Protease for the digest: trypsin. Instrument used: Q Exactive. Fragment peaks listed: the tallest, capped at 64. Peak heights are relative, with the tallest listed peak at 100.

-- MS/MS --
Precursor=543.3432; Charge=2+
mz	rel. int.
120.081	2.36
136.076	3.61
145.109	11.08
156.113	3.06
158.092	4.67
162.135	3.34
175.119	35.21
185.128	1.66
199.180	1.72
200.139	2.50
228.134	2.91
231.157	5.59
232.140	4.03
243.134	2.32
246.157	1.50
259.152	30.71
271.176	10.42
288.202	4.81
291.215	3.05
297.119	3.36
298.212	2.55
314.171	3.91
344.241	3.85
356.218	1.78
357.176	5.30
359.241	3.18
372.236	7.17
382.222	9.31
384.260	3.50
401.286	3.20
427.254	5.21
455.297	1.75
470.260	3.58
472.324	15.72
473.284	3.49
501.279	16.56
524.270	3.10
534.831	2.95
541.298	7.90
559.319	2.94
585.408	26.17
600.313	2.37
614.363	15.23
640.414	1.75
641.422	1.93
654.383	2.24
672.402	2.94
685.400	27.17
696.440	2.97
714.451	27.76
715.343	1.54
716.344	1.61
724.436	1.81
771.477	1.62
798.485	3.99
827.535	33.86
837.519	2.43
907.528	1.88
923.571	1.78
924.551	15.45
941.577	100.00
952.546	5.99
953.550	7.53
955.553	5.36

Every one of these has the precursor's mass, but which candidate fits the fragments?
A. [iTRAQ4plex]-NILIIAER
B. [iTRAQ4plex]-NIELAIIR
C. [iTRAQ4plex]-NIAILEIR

B
Matches (b and y ions) = 5 for A, 13 for B and 7 for C.

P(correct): 0.99
Ion assignments: y1 (175.119), y7 (827.535), b1 (259.152), y6 (714.451), b5 (685.400), y5 (585.408), b3 (501.279), y4 (472.324), b4 (614.363), intact tag (145.109), y2-NH3 (271.176), b2 (372.236), a1 (231.157), internal-IELA (427.254), y2 (288.202), y1-NH3 (158.092), b6 (798.485), internal-ELA (314.171), a2 (344.241), y3-NH3 (384.260), a3 (473.284), y3 (401.286), y6-H2O (696.440), parent-NH3++ (534.831), internal-LAI (298.212), internal-IE (243.134), internal-IEL (356.218), y4-NH3 (455.297), internal-LA (185.128)